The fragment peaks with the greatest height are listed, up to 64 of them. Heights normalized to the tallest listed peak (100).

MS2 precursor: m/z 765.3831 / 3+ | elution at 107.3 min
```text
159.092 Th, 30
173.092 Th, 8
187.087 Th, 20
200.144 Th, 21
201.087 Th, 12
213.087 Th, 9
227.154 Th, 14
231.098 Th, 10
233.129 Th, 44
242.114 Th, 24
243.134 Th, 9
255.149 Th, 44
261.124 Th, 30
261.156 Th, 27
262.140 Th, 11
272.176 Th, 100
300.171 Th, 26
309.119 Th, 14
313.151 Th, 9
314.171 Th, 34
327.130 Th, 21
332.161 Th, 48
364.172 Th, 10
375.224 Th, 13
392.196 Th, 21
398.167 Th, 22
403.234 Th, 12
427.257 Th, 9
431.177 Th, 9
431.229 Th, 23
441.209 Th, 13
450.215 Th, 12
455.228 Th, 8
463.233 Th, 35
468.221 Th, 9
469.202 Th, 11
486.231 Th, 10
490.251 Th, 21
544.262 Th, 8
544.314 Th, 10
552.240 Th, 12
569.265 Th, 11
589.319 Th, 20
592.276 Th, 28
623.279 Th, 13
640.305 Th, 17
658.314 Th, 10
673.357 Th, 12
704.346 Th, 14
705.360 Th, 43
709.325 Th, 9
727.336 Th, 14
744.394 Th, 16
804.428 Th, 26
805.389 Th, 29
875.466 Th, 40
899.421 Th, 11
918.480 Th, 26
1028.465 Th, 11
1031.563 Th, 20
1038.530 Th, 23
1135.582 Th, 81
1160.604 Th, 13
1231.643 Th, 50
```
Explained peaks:
261.16  y3
392.20  y4
463.23  y5
592.28  y6
705.36  y7
804.43  y8
875.47  y9
1038.53  y10
1135.58  y11
486.23  b5
658.31  b7
1231.64  y12-NH3
327.13  b3-NH3
398.17  b4-NH3
468.22  b5-H2O
469.20  b5-NH3
569.27  b6-H2O
640.31  b7-H2O
727.34  b8-H2O
899.42  b10-H2O
1028.47  b11-H2O
314.17  LEA internal
332.16  PYA internal
431.23  PYAV internal
544.31  PYAVL internal
673.36  PYAVLE internal
Candidate sequences: {"QSQAATASATELPYAVLEAMGGK": "99%"}
Modified residues: none
Molecular formula: C98H160N26O35S
Monoisotopic mass: 2293.1260 Da
Mass error: +0.6 ppm
Matched intensity: 47%
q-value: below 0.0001
Observed mass: 2293.127 Da
Order taken from the database: Q1-A5, T6-A7, S8-L12, G21-K23

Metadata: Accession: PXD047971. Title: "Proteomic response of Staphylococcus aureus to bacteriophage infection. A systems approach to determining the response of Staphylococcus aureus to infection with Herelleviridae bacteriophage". The sample analysed here came from Staphylococcus aureus. The proteins were cleaved with trypsin. The instrument in this experiment was Q Exactive HF.